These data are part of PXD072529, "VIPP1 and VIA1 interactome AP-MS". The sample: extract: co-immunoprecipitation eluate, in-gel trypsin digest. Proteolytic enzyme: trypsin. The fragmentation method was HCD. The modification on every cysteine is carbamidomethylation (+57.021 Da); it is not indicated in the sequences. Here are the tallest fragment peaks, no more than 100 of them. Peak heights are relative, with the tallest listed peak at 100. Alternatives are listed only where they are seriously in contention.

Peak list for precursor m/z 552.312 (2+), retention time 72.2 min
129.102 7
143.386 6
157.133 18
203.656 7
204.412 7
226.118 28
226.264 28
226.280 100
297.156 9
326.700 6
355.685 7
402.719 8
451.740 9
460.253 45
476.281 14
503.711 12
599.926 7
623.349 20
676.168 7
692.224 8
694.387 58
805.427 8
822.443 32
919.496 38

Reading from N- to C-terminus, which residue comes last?
Residue: arginine (R).

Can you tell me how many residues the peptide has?
Residue count: 10.

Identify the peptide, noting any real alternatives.
ALPQAFTSLR (firm)

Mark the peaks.
a2 (157.133), int PQ (226.118), int PQA (297.156), y7-H2O++ (402.719), y8-NH3++ (451.740), y8++ (460.253), y4 (476.281), y5 (623.349), y6 (694.387), y7 (822.443), y8 (919.496)

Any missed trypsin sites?
None present.

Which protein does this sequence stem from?
Ribosome biogenesis protein BOP1 homolog (CHLREDRAFT_111274, A8ID74, Chlamydomonas reinhardtii), residues 392 to 401; number of other genes with the same peptide: 1.

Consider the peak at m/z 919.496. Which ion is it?
The signal at m/z 919.496 corresponds to y8, namely the last 8 residues (PQAFTSLR), charge 1+.